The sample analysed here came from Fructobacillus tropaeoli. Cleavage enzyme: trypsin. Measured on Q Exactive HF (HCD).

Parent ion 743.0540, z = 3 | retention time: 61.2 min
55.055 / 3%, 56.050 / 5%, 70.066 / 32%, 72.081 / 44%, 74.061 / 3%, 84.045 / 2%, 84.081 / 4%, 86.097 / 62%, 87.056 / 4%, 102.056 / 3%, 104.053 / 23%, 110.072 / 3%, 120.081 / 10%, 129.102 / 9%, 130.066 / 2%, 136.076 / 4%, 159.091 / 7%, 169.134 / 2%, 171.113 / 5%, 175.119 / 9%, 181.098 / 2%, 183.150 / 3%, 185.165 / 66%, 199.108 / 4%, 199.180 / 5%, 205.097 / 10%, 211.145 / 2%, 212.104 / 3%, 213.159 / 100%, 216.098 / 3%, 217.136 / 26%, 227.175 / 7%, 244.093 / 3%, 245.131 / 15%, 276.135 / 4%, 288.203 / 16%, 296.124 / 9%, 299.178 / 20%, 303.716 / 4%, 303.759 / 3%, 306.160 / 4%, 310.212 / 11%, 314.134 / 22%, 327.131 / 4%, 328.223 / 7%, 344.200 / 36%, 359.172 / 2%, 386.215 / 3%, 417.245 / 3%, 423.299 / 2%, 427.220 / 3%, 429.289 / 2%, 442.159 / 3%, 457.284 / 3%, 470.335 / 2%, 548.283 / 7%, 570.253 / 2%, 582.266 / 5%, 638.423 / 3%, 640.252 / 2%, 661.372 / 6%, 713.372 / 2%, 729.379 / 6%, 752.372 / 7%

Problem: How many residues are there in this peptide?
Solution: 19 residues in total.

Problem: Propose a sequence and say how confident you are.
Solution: VLMLPTDPNDDKNIIMEIR, probability 0.99

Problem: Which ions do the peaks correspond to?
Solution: y1 +R = 175.119 | y2 +I = 288.203 | y3 +E = 417.245 | y4 +M = 548.283 | y5 +I = 661.372 | y12^2 = 729.379 | b2 +VL = 213.159 | b3 +M = 344.200 | b4 +L = 457.284 | a2 = 185.165 | a4 = 429.289 | int. PT-CO = 171.113 | int. PT-H2O = 181.098 | int. LP-CO = 183.150 | int. PT = 199.108 | int. II-CO = 199.180 | int. LP = 211.145 | int. PN = 212.104 | int. LM-CO = 217.136 | int. II = 227.175 | int. LM = 245.131 | int. PTD-H2O = 296.124 | int. PTD = 314.134 | int. DPN = 327.131 | int. LPTD = 427.220 | int. DPND = 442.159 | int. PNDDK = 570.253 | immonium P = 70.066 | immonium V = 72.081 | immonium T = 74.061 | immonium E-H2O = 84.045 | immonium K-NH3 = 84.081 | immonium L/I = 86.097 | immonium N = 87.056 | immonium E = 102.056 | immonium M = 104.053

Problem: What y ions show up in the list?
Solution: y1, y2, y3, y4, y5 and y12.

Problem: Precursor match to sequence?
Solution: Referenced to the computed m/z of 743.0536, the error is +0.6 ppm.